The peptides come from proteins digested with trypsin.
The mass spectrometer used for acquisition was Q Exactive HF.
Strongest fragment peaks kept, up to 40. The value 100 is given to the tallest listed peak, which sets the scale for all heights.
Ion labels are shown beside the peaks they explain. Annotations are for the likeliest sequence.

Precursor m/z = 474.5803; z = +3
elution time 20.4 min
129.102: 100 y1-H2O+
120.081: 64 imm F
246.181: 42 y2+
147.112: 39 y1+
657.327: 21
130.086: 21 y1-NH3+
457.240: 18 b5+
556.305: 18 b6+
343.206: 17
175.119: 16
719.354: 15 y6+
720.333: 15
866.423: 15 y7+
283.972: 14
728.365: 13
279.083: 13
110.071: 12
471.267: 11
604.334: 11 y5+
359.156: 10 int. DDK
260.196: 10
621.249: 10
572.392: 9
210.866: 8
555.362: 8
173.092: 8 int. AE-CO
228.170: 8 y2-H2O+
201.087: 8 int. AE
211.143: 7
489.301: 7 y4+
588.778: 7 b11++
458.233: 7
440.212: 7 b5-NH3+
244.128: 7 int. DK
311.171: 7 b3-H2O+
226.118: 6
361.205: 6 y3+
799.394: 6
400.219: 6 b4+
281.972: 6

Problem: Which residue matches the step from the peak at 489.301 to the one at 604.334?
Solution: The difference is 115.033, which corresponds to aspartate (D), residue mass 115.027.

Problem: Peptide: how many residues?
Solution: The peptide is 13 residues long.

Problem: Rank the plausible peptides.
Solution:
  KAEAGVFDDKDVK, probability 0.99
Probable second peptide in the scan: VSKPLVAAGEQPAR/3 at m/z 474.94, with y1+ 175.119, y3+ 343.206, y4+ 471.267, y6+ 657.327, y7+ 728.365